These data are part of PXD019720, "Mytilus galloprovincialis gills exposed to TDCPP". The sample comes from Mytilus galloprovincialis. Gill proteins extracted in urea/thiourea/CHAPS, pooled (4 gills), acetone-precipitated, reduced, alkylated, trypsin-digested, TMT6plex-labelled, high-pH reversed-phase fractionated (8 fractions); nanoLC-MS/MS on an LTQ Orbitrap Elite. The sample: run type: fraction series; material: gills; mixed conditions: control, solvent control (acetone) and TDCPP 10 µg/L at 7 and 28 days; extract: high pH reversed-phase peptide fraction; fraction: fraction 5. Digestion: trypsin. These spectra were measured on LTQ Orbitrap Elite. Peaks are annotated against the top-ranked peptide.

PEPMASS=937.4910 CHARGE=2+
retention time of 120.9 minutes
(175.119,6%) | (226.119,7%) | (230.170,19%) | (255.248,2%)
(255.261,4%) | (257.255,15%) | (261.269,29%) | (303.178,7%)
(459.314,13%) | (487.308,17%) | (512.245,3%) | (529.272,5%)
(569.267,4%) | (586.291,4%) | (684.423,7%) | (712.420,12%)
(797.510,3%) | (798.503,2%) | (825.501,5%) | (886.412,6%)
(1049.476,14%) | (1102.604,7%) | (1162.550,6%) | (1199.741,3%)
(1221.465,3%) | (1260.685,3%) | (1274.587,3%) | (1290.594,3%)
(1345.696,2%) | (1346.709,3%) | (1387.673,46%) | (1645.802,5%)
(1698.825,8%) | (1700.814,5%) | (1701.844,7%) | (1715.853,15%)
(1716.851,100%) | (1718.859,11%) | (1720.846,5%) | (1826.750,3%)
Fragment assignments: y1 175.12 | intact tag 230.17 | y2 303.18 | a2 459.31 | b2 487.31 | y4-NH3 512.25 | y4 529.27 | y5-NH3 569.27 | y5 586.29 | a4 684.42 | b4 712.42 | a5 797.51 | b5 825.50 | y8 886.41 | y9 1049.48 | b8 1102.60 | y10 1162.55 | b10 1345.70 | b10 isotope 1346.71 | y12 1387.67
Best hit: (+42.01)-SK(+229.16)PQIYGGWGPEQR
Estimated probability: 99%
Calculated monoisotopic mass: 1872.9685 Da | Share of listed intensity explained: 45% | Bonds covered: 9 of 13